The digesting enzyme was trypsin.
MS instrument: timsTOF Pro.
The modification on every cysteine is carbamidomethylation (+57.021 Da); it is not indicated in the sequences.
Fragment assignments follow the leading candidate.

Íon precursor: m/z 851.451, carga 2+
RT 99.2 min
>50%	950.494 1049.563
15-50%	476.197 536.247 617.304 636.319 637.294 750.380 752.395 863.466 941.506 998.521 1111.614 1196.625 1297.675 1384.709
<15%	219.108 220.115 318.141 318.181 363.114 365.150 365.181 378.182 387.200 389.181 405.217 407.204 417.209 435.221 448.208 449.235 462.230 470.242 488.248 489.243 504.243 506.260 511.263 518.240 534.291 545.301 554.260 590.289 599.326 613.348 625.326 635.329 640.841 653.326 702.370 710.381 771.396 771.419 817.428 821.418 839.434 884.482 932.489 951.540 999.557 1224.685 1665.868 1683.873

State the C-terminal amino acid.
That is arginine (R).

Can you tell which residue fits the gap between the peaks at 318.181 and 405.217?
The spacing comes out at 87.036. That corresponds to serine (S), residue mass 87.032.

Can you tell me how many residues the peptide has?
It has 15 residues.

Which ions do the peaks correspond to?
950.494 → y8
1049.563 → y9
750.380 → y6
1196.625 → y10
863.466 → y7
637.294 → y5
1384.709 → y12
536.247 → y4
752.395 → b7
1297.675 → y11
488.248 → b5-H2O
506.260 → b5
839.434 → b8
405.217 → b4
435.221 → internal VSTF
387.200 → b4-H2O
407.204 → y3
653.326 → b6
518.240 → y4-H2O
932.489 → y8-H2O
318.181 → b3
821.418 → b8-H2O

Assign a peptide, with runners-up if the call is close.
FAVSTFVSILTEMTR [very strong, 99%]

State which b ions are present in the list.
b3, b4, b5, b6, b7 and b8.